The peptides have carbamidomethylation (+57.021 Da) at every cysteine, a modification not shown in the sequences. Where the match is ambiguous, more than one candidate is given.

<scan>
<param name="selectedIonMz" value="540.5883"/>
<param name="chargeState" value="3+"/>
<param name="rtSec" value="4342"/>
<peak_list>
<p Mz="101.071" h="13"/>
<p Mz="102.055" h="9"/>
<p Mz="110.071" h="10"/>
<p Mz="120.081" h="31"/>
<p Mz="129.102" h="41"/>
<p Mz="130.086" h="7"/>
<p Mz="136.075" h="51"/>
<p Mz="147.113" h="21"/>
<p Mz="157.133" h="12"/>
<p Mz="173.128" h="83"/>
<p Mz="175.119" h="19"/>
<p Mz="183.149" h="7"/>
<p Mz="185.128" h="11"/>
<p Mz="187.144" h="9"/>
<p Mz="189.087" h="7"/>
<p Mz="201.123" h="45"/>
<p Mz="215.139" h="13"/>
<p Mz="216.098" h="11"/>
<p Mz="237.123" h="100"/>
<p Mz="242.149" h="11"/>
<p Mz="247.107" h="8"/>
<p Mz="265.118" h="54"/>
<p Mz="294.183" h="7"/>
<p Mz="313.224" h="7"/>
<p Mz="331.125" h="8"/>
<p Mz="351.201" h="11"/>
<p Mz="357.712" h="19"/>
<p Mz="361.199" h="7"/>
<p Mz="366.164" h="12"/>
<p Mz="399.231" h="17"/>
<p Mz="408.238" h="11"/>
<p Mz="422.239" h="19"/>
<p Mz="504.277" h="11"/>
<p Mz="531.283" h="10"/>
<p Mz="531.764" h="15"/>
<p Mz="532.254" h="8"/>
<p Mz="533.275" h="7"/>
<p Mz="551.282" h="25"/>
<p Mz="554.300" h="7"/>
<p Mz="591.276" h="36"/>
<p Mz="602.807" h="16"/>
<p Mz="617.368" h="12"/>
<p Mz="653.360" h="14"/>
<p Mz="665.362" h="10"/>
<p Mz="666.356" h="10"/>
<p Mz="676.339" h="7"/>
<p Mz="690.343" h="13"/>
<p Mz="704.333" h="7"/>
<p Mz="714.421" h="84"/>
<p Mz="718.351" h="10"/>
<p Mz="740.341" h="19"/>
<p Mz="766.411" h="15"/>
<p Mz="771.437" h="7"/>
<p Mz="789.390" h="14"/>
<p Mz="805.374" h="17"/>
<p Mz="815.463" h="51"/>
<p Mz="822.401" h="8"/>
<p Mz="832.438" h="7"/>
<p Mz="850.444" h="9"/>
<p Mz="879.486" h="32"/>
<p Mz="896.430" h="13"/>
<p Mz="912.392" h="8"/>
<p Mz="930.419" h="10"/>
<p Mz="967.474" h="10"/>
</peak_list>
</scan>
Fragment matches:
147.113,y1
294.183,y2
351.201,y3
422.239,y4
551.282,y5
930.419,y8
591.276,b5
690.343,b6
805.374,b7
129.102,y1-H2O
130.086,y1-NH3
533.275,y5-H2O
102.055,imm(E)
120.081,imm(F)
136.075,imm(Y)
Sequences that fit: {"KEFADVDTYEAGFK": "99%"}
Modifications: none | Mass error: -5.2 ppm | Matched intensity: 25% | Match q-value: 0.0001 | Source protein: site-specific DNA-methyltransferase (adenine-specific) (RL4665, Q1MA91) | Location: 683-696 | Species: Rhizobium johnstonii | Order taken from the database: K1-D5, T8-Y9

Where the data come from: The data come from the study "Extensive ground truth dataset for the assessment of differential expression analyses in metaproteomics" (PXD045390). Cleavage enzyme: trypsin. The instrument was Orbitrap Exploris 480, and the fragmentation method was HCD.